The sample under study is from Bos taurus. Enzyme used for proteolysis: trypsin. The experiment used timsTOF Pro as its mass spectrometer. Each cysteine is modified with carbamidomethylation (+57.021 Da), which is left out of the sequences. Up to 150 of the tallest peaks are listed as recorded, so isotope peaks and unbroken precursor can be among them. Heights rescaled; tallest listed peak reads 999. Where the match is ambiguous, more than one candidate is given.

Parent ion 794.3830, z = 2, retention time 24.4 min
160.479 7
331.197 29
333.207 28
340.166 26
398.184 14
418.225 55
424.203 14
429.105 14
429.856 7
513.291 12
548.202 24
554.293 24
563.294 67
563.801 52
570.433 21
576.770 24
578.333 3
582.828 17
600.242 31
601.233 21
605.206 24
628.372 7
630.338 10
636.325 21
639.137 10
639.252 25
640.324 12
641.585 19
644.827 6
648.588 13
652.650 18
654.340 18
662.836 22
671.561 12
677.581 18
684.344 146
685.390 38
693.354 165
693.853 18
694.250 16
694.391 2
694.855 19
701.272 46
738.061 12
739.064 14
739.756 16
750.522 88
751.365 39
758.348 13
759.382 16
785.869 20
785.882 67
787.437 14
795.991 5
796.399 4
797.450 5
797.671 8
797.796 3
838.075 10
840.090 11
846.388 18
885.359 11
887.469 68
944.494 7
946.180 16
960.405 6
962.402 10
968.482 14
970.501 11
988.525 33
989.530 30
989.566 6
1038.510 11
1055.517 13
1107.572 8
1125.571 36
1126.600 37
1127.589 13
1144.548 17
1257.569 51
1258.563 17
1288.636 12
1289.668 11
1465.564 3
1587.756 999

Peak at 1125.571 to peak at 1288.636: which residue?
The step is 163.065; tyrosine (Y) has residue mass 163.063 and matches it.

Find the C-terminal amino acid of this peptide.
K, that is, lysine.

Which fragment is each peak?
m/z 331.197: y3
m/z 418.225: y4
m/z 513.291: y5-H2O
m/z 554.293: y11-H2O++
m/z 563.294: y11++
m/z 563.801: y11++ isotope
m/z 576.770: b11-H2O++
m/z 600.242: b5
m/z 628.372: y6
m/z 636.325: y12-NH3++
m/z 644.827: y12++
m/z 684.344: y13-H2O++
m/z 685.390: y7
m/z 693.354: y13++
m/z 693.853: y13++ isotope
m/z 701.272: b6
m/z 785.869: precursor-NH3++
m/z 885.359: b8-H2O
m/z 887.469: y9
m/z 960.405: b9
m/z 970.501: y10-H2O
m/z 988.525: y10
m/z 989.530: y10 isotope
m/z 1107.572: y11-H2O
m/z 1125.571: y11
m/z 1257.569: b12
m/z 1258.563: b12 isotope
m/z 1288.636: y12
m/z 1587.756: precursor

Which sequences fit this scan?
SDPYHTTTGPLSPSK
Assignment confidence: 99%

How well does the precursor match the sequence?
From the calculated m/z, 794.3861, an error of -3.9 ppm follows.

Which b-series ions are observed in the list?
b5, b6, b9 and b12.